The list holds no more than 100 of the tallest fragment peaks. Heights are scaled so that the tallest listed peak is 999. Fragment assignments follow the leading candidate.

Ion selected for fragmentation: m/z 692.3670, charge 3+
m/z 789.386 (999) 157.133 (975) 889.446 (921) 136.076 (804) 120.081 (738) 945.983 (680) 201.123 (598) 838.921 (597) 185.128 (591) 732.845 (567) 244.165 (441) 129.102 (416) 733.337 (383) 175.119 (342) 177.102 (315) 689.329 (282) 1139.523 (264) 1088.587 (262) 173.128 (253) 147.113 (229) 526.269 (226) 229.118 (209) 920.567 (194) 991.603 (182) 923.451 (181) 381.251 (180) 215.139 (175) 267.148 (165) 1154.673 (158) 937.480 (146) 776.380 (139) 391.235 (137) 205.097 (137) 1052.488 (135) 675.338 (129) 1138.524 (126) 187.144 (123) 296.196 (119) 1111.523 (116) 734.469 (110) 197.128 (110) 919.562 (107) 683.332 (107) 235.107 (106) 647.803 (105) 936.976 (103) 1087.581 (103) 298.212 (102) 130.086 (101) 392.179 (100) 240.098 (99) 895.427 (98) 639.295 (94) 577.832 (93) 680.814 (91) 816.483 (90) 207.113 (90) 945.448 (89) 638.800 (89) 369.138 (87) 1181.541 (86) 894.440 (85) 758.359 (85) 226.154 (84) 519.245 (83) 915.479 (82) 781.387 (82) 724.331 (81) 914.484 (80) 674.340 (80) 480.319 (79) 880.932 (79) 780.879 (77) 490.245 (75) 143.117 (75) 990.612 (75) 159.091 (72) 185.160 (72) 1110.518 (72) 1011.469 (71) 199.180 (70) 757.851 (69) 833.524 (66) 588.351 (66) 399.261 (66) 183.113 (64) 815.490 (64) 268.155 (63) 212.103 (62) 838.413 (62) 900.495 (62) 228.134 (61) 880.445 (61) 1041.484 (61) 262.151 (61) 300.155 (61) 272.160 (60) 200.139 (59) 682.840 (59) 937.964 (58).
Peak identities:
y(1) +R 175.12
y(6) 781.39
y(7) +N 895.43
y(8)++ +R 526.27
y(11)++ +PND 689.33
y(12)++ +S 732.85
y(13)++ +L 789.39
y(14)++ +V 838.92
y(15)++ +T 889.45
y(16)++ +L 945.98
b(2) +AI 185.13
b(3) +L 298.21
b(4) +T 399.26
y(11)-NH3++ 680.81
y(12)-NH3++ 724.33
y(13)-NH3++ 780.88
y(15)-H2O++ 880.45
y(15)-NH3++ 880.93
y(16)-H2O++ 936.98
y(16)-NH3++ 937.48
b(4)-H2O 381.25
b(5)-H2O 480.32
a(2) 157.13
int. TV-CO 173.13
int. TV-H2O 183.11
int. LT-CO 187.14
int. LT-H2O 197.13
int. NL-CO 200.14
int. TV 201.12
int. PN 212.10
int. LT 215.14
int. NL 228.13
Imm-Y 136.08
Best match: AILTVLSPNDRNSYNLER
Estimated confidence: firm
Molecular formula: C89H147N27O30
Precursor error: -0.7 ppm
Explained intensity: 53%
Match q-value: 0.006
Observed mass: 2074.079 Da

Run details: Protein cleavage by trypsin. The peptide ions were fragmented by HCD; the mass spectrometer was Q Exactive HF.